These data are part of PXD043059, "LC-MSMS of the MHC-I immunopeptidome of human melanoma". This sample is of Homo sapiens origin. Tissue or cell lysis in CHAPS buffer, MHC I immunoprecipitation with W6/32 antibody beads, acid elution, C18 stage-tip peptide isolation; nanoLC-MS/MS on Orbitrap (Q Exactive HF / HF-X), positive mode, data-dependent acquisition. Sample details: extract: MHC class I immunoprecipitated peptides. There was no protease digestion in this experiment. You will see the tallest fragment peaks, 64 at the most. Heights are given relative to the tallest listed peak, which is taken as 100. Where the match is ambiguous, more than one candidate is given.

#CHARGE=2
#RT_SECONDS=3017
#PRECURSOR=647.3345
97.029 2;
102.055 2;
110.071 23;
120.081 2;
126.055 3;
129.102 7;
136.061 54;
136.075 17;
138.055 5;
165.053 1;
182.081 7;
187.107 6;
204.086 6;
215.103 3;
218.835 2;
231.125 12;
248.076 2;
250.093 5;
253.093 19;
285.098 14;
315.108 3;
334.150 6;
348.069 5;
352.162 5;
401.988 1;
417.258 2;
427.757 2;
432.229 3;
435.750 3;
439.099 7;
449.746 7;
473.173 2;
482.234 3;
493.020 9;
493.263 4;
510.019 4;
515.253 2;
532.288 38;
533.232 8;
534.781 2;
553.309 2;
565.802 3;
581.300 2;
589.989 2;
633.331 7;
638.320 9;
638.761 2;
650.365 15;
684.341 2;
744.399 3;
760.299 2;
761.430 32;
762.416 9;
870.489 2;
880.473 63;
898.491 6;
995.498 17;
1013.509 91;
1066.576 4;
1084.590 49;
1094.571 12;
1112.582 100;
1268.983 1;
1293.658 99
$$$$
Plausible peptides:
* RLFDTKHDVY	0.99
Modifications: none | Mass error: +2.4 ppm | Intensity explained: 75% | Bonds covered: 7 of 9 | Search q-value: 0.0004 | Protein match: Receptor-interacting serine/threonine-protein kinase 4 (RIPK4, P57078) | Species: Homo sapiens | Stretches of unproven order: R1-F3
Identified fragments:
110.071 immonium H
120.081 immonium F
136.075 immonium Y
182.081 y1
187.107 int DV-CO
215.103 int DV
253.093 int HD
352.162 int HDV
417.258 b3
449.746 b7²⁺
482.234 int DTKH
515.253 b4-NH3
532.288 b4
533.232 y4
633.331 b5
638.320 precursor-H2O²⁺
744.399 b6-NH3
761.430 b6
870.489 a7
880.473 b7-H2O
898.491 b7
995.498 b8-H2O
1013.509 b8
1084.590 a9
1094.571 b9-H2O
1112.582 b9
1293.658 precursor